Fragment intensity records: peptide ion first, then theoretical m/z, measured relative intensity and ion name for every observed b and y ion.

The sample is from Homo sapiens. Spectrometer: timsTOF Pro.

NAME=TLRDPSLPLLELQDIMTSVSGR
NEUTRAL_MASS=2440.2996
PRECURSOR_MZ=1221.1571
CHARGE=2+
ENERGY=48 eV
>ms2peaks
moz: 486.267 height: 100 ann: b4
moz: 505.273 height: 44 ann: y5
moz: 606.321 height: 44 ann: y6
moz: 850.445 height: 12 ann: y8
moz: 1206.615 height: 24 ann: y11
//

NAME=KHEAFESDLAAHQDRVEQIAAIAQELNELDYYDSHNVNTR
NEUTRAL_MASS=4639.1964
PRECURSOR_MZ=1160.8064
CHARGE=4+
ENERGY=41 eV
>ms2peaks
moz: 390.210 height: 55 ann: y3
moz: 414.210 height: 31 ann: y7++
moz: 466.241 height: 29 ann: b4
moz: 471.723 height: 100 ann: y8++
moz: 489.278 height: 68 ann: y4
moz: 613.309 height: 31 ann: b5
moz: 692.300 height: 51 ann: y11++
moz: 827.412 height: 79 ann: y7
moz: 926.927 height: 58 ann: y15++
moz: 942.439 height: 58 ann: y8
moz: 982.466 height: 32 ann: b17++
moz: 1103.038 height: 26 ann: b19++
moz: 1138.556 height: 14 ann: b20++
moz: 1174.075 height: 66 ann: b21++
moz: 1218.575 height: 70 ann: y21++
moz: 1394.686 height: 35 ann: b25++
//

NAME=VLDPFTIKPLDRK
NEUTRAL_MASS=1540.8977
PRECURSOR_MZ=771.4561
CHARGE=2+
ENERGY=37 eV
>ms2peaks
moz: 213.160 height: 11 ann: b2
moz: 303.214 height: 26 ann: y2
moz: 328.187 height: 19 ann: b3
moz: 418.241 height: 26 ann: y3
moz: 425.239 height: 13 ann: b4
moz: 531.325 height: 4 ann: y4
moz: 572.308 height: 28 ann: b5
moz: 628.378 height: 100 ann: y5
moz: 673.356 height: 16 ann: b6
moz: 756.473 height: 46 ann: y6
moz: 786.440 height: 10 ann: b7
moz: 869.557 height: 35 ann: y7
moz: 914.535 height: 20 ann: b8
moz: 970.604 height: 20 ann: y8
moz: 1117.673 height: 25 ann: y9
moz: 1124.671 height: 4 ann: b10
moz: 1214.726 height: 17 ann: y10
moz: 1329.753 height: 9 ann: y11
//

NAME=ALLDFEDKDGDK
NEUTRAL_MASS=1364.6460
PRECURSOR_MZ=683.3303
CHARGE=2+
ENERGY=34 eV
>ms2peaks
moz: 319.161 height: 99 ann: y3
moz: 413.239 height: 71 ann: b4
moz: 434.188 height: 32 ann: y4
moz: 677.310 height: 100 ann: y6
moz: 804.377 height: 62 ann: b7
moz: 806.353 height: 14 ann: y7
moz: 953.421 height: 70 ann: y8
moz: 1068.448 height: 67 ann: y9
moz: 1181.532 height: 67 ann: y10
//

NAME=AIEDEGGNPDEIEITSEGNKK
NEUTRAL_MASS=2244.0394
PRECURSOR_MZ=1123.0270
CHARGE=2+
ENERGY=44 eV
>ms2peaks
moz: 429.198 height: 54 ann: b4
moz: 446.272 height: 100 ann: y4
moz: 558.241 height: 50 ann: b5
moz: 662.347 height: 58 ann: y6
moz: 672.284 height: 36 ann: b7
moz: 763.394 height: 80 ann: y7
moz: 786.326 height: 74 ann: b8
moz: 876.479 height: 11 ann: y8
moz: 1240.533 height: 23 ann: b12
//

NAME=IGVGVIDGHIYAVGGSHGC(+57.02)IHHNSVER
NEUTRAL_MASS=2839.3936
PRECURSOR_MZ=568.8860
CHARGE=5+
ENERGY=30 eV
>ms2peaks
moz: 270.181 height: 29 ann: b3
moz: 327.203 height: 23 ann: b4
moz: 371.186 height: 73 ann: y6++
moz: 426.271 height: 58 ann: b5
moz: 439.715 height: 13 ann: y7++
moz: 490.262 height: 64 ann: y4
moz: 576.272 height: 12 ann: y9++
moz: 604.305 height: 61 ann: y5
moz: 604.783 height: 79 ann: y10++
moz: 673.313 height: 60 ann: y11++
moz: 716.829 height: 97 ann: y12++
moz: 741.364 height: 63 ann: y6
moz: 745.339 height: 65 ann: y13++
moz: 773.850 height: 100 ann: y14++
moz: 823.384 height: 62 ann: y15++
moz: 845.439 height: 58 ann: b18++
moz: 858.903 height: 67 ann: y16++
moz: 878.423 height: 63 ann: y7
moz: 925.454 height: 24 ann: b19++
moz: 940.434 height: 11 ann: y17++
moz: 991.507 height: 47 ann: y8
moz: 996.977 height: 87 ann: y18++
moz: 1151.537 height: 27 ann: y9
moz: 1208.559 height: 66 ann: y10
//

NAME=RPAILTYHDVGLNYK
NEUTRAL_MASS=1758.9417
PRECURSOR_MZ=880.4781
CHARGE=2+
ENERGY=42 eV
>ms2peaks
moz: 424.219 height: 58 ann: y3
moz: 438.282 height: 14 ann: b4
moz: 693.393 height: 49 ann: y6
moz: 808.420 height: 100 ann: y7
moz: 1067.563 height: 14 ann: b9
moz: 1435.758 height: 13 ann: y12
//

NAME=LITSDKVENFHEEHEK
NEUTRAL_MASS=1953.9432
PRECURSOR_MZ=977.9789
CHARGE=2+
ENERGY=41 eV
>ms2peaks
moz: 413.214 height: 100 ann: y3
moz: 415.255 height: 18 ann: b4
moz: 530.282 height: 64 ann: b5
moz: 542.257 height: 20 ann: y4
moz: 658.377 height: 20 ann: b6
moz: 886.488 height: 45 ann: b8
moz: 1069.470 height: 89 ann: y8
moz: 1297.581 height: 20 ann: y10
//

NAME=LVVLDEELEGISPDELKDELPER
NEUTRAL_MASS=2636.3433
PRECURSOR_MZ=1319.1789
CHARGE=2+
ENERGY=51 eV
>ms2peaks
moz: 312.228 height: 52 ann: b3
moz: 401.214 height: 100 ann: y3
moz: 514.298 height: 12 ann: y4
moz: 540.339 height: 32 ann: b5
moz: 643.341 height: 51 ann: y5
moz: 669.382 height: 68 ann: b6
moz: 758.368 height: 79 ann: y6
moz: 798.424 height: 12 ann: b7
moz: 911.508 height: 35 ann: b8
moz: 999.547 height: 15 ann: y8
moz: 1097.573 height: 63 ann: b10
moz: 1128.589 height: 78 ann: y9
moz: 1340.669 height: 13 ann: y11
moz: 1427.701 height: 46 ann: y12
moz: 1597.807 height: 27 ann: y14
//

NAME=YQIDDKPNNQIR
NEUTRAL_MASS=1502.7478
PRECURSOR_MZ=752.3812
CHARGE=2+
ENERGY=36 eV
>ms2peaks
moz: 288.203 height: 45 ann: y2
moz: 292.129 height: 100 ann: b2
moz: 405.213 height: 34 ann: b3
moz: 416.262 height: 27 ann: y3
moz: 520.240 height: 18 ann: b4
moz: 530.305 height: 41 ann: y4
moz: 635.267 height: 36 ann: b5
moz: 644.347 height: 29 ann: y5
moz: 741.400 height: 83 ann: y6
moz: 763.362 height: 18 ann: b6
moz: 869.495 height: 37 ann: y7
moz: 974.458 height: 49 ann: b8
moz: 984.522 height: 16 ann: y8
moz: 1088.501 height: 10 ann: b9
moz: 1099.549 height: 42 ann: y9
moz: 1212.633 height: 50 ann: y10
//